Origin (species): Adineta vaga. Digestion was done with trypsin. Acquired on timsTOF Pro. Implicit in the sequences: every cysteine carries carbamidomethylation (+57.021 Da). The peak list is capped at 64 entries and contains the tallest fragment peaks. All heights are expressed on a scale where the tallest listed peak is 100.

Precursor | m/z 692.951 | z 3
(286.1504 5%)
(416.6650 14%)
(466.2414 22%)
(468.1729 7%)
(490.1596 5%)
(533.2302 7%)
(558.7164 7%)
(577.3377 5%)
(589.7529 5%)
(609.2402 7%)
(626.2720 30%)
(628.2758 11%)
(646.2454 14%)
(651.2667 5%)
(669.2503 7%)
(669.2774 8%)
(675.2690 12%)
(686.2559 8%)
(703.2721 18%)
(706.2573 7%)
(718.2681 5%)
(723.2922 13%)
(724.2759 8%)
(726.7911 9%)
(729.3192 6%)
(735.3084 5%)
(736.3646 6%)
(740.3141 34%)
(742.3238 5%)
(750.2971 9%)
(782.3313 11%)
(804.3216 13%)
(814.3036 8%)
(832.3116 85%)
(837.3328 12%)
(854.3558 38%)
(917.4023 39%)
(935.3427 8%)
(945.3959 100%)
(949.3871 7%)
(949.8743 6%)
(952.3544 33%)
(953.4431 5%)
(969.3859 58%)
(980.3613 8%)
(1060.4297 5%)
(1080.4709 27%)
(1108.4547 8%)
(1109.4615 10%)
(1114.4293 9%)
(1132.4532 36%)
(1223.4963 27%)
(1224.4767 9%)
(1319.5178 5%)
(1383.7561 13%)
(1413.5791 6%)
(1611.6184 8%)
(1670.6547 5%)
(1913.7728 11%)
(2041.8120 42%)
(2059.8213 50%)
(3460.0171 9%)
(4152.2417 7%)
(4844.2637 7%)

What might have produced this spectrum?
YSEHEGELYDNNCYQR 0.99

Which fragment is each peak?
286.1504 = y2-17, 416.6650 = b7^2+, 466.2414 = y3, 609.2402 = y4-17, 626.2720 = y4, 646.2454 = b5, 669.2774 = b11^2+, 675.2690 = a6, 703.2721 = b6, 723.2922 = y5-17, 740.3141 = y5, 804.3216 = a7, 814.3036 = b7-18, 832.3116 = b7, 837.3328 = y6-17, 854.3558 = y6, 917.4023 = a8, 945.3959 = b8, 952.3544 = y7-17, 969.3859 = y7, 1080.4709 = a9, 1108.4547 = b9, 1109.4615 = b9 isotope, 1114.4293 = y8-18, 1132.4532 = y8, 1223.4963 = b10, 1319.5178 = b11-18, 1413.5791 = y11-18, 1611.6184 = b13, 1913.7728 = y15

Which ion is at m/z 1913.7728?
That peak, m/z 1913.7728, is y15: the last 15 residues (SEHEGELYDNNCYQR), charge 1+.